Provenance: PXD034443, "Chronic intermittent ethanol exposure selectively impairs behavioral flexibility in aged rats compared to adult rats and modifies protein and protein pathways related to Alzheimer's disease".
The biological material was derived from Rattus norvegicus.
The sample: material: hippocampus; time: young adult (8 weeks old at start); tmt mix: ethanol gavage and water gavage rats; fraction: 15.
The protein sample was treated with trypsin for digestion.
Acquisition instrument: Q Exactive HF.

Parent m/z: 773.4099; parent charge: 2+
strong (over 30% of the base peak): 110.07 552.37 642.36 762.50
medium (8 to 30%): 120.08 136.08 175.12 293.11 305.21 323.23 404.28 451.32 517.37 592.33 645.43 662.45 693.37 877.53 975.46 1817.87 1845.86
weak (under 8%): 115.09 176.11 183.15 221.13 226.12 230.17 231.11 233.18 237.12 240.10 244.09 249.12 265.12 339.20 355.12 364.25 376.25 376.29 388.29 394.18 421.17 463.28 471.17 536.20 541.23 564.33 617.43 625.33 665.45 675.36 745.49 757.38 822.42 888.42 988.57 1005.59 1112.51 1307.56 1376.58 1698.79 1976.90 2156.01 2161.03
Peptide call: FTYEQDPITK[TMTpro]
Confidence: 99%
Modifications: a TMTpro tag on K10; Molecular formula: C65[13C]7H109N13[15N]2O22; Precursor mass error: +0.3 ppm; Intensity explained: 34%; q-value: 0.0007; Neutral mass: 1544.805 Da
Identified fragments:
y1+	451.32
y2+	552.37
y3+	665.45
y4+	762.50
y5+	877.53
y6+	1005.59
b2+	249.12
b4+	541.23
y6-NH3+	988.57
b2-H2O+	231.11
b3-H2O+	394.18
a2+	221.13
int. YEQ	421.17
int. YEQD	536.20
imm. F	120.08
imm. Y	136.08
tag ion	305.21